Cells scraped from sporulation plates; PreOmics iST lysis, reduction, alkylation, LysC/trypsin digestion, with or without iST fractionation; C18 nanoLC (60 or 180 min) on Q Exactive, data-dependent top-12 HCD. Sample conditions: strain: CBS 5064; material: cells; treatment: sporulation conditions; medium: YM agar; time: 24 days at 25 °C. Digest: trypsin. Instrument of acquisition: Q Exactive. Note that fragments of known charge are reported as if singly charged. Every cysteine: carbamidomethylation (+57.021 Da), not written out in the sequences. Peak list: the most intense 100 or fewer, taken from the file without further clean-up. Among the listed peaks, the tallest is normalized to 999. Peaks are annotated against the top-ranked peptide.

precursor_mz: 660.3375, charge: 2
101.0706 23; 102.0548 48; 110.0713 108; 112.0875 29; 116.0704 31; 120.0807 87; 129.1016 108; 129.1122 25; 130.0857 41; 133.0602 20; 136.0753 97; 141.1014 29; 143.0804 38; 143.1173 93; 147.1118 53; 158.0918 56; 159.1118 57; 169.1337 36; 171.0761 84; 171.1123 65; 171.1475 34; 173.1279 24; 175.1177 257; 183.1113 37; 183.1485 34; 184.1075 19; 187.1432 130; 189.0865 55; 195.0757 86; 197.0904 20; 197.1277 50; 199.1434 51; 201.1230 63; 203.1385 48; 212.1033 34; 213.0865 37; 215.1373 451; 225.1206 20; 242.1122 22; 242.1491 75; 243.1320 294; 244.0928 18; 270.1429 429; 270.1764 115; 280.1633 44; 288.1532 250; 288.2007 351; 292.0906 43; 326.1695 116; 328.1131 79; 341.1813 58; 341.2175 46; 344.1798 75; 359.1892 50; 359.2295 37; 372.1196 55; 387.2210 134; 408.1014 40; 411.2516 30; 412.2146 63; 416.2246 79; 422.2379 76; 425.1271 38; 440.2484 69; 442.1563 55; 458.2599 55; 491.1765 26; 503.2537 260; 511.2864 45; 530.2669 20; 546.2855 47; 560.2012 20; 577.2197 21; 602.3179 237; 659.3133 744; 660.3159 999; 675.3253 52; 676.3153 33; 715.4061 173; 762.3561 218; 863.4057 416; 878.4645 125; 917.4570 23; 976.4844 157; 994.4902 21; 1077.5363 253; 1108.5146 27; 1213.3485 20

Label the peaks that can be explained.
- a2+, 215.1373
- y7+, 863.4057
- y2+, 288.2007
- b2+, 243.1320
- y1+, 175.1177
- y9+, 1077.5363
- y6+, 762.3561
- y8+, 976.4844
- b3-H2O+, 326.1695
- b3+, 344.1798
- y1-NH3+, 158.0918
- y5+, 675.3253
- E immonium, 102.0548
- y4+, 546.2855
- R-NH3 immonium, 112.0875
- R immonium, 129.1122
- y9-H2O++, 530.2669
- b2-H2O+, 225.1206

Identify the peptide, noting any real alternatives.
IETITSEEELR, high

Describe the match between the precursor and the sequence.
The calculated m/z is 660.3381, so the error is -0.9 ppm.